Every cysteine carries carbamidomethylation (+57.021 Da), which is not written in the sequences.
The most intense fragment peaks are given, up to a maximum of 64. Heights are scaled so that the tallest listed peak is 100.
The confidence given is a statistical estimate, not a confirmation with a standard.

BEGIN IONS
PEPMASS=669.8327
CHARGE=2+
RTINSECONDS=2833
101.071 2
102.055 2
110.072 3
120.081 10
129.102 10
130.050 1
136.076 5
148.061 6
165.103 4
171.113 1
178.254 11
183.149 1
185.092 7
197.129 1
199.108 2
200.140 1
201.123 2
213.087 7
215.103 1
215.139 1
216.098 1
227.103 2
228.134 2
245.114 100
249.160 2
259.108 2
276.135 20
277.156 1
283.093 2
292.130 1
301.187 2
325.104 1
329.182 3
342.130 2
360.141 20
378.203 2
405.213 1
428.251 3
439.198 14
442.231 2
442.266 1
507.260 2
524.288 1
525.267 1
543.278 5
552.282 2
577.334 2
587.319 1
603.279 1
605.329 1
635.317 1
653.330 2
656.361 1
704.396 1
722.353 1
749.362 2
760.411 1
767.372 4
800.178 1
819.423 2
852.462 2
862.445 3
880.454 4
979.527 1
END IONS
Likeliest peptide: FQYLTGGLVDPE 99%
Intensity explained: 78% | Backbone bonds with an ion: 9 of 11 | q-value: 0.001 | From protein: Desmoplakin (DSP, P15924) | Taxon: Homo sapiens | Order not fixed by the main ion series: F1-Q2
Matched peaks: imm(Q) 101.07, imm(E) 102.06, imm(F) 120.08, y1-H2O 130.05, imm(Y) 136.08, y1 148.06, internal GL 171.11, internal DP-CO 185.09, internal LT-H2O 197.13, internal DP 213.09, internal VD 215.10, internal LT 215.14, internal TGG 216.10, y2-H2O 227.10, internal GGL 228.13, y2 245.11, internal YL-CO 249.16, b2-NH3 259.11, b2 276.14, internal YL 277.16, internal QY 292.13, internal LTGG 329.18, y3-H2O 342.13, y3 360.14, internal YLT 378.20, internal QYL 405.21, b3 439.20, a4 524.29, b4 552.28, b5-H2O 635.32, b5 653.33, b7-H2O 749.36, b7 767.37, a8 852.46, b8-H2O 862.45, b8 880.45, b9 979.53

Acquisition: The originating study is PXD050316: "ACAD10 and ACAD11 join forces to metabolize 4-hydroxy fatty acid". Sample source (organism): Homo sapiens. The sample: material: cell lysate affinity pull-down; extract: anti-HA pull-down. The digesting enzyme was Glu-C. Spectra from Orbitrap Fusion Lumos, fragmentation method HCD.